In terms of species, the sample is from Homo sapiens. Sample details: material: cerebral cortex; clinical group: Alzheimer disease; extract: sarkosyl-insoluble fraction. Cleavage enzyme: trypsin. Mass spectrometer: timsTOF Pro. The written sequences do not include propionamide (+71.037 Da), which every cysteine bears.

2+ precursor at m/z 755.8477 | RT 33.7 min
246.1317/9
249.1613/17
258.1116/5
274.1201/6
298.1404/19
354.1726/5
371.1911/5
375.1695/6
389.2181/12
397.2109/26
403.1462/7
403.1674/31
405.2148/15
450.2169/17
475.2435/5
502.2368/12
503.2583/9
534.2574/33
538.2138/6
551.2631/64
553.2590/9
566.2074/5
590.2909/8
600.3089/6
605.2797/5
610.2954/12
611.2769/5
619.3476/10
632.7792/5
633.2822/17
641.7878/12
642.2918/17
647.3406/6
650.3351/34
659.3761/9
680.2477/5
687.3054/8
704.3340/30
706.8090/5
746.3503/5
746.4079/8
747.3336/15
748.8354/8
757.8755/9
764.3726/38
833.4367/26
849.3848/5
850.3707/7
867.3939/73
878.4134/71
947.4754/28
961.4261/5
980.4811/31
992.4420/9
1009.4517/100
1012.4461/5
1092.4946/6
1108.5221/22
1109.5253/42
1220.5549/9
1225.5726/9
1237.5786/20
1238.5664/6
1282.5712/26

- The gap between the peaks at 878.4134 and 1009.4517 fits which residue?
  The observed gap, 131.0383, agrees with the residue mass of methionine (M), 131.0405.

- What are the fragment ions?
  {"y(3) +CTR": 450.2169, "y(4) +T": 551.2631, "y(5) +V": 650.3351, "y(6) +N": 764.3726, "y(7) +N": 878.4134, "y(8) +M": 1009.4517, "y(9) +V": 1108.5221, "y(10) +C": 1282.5712, "y(10)++": 641.7878, "b(3) +VEC": 403.1674, "b(4) +V": 502.2368, "b(5) +M": 633.2822, "y(6)-H2O": 746.3503, "y(8)-NH3": 992.4420, "y(10)-H2O++": 632.7792, "a(3)": 375.1695, "a(5)": 605.2797, "precursor-NH3++": 747.3336, "int CV": 274.1201, "y(10)++ isotope": 642.2918}

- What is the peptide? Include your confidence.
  {"VECVMNNVTCTR": 0.99}

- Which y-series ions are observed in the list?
  y3, y4, y5, y6, y7, y8, y9 and y10.

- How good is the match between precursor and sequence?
  Calc. m/z 755.8442, error +4.7 ppm.

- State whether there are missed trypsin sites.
  There are none.